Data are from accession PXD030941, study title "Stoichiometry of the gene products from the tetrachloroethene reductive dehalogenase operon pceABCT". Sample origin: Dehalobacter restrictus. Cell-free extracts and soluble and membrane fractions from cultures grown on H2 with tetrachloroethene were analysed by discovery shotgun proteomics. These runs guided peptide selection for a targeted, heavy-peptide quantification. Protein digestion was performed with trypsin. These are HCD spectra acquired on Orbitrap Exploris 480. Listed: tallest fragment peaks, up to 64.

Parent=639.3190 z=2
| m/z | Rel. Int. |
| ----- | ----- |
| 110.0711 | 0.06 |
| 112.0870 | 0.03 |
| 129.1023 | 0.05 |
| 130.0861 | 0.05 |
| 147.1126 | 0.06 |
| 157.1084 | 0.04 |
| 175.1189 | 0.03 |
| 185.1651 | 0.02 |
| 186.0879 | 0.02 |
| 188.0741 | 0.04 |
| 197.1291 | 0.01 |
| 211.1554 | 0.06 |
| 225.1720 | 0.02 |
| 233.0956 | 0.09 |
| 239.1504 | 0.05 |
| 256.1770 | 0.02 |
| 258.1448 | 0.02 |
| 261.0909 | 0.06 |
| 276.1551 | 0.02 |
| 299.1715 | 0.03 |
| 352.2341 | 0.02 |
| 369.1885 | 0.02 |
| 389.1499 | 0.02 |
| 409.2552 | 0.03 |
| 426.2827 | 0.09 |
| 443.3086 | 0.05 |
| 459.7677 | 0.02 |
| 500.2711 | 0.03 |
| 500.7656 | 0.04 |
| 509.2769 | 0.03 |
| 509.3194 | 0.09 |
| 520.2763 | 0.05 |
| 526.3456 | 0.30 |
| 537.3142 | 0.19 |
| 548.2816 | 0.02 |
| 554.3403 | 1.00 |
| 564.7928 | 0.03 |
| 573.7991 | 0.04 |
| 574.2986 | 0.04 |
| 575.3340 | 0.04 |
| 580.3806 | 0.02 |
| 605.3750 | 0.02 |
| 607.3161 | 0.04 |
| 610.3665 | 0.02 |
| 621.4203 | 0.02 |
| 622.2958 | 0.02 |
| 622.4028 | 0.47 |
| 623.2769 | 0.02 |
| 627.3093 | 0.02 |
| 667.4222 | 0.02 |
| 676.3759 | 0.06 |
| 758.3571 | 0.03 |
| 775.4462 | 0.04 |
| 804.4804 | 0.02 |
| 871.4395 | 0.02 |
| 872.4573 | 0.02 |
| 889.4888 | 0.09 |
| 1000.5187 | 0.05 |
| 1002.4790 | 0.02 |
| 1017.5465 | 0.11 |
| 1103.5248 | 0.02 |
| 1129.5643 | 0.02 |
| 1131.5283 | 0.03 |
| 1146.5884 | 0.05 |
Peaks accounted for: 147.1126 = y1 +K; 276.1551 = y2 +E; 520.2763 = y4 +PF; 676.3759 = y5 +R; 775.4462 = y6 +V; 889.4888 = y7 +N; 1017.5465 = y8 +Q; 509.2769 = y8++; 1146.5884 = y9 +E; 573.7991 = y9++; 261.0909 = b2 +ME; 389.1499 = b3 +Q; 758.3571 = b6 +NVR; 1002.4790 = b8 +PF; 1131.5283 = b9 +E; 129.1023 = y1-H2O; 130.0861 = y1-NH3; 258.1448 = y2-H2O; 872.4573 = y7-NH3; 1000.5187 = y8-NH3; 500.2711 = y8-H2O++; 500.7656 = y8-NH3++; 1129.5643 = y9-NH3; 564.7928 = y9-H2O++; 233.0956 = a2; 1103.5248 = a9; 112.0870 = immonium R-NH3; 574.2986 = y9++ isotope
Plausible peptides:
* MEQNVRPFEK, confident
Modified residues: none | Molecular formula: C55H88N16O17S | Calculated monoisotopic mass: 1276.6234 Da | Precursor mass error: +0.0 ppm | Intensity explained: 29% | Backbone bonds with an ion: 8 of 9 | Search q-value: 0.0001 | From protein: Uncharacterized protein (GQ588_11020, A0A857DLX4) | Organism: Dehalobacter restrictus | Neutral mass: 1276.623 Da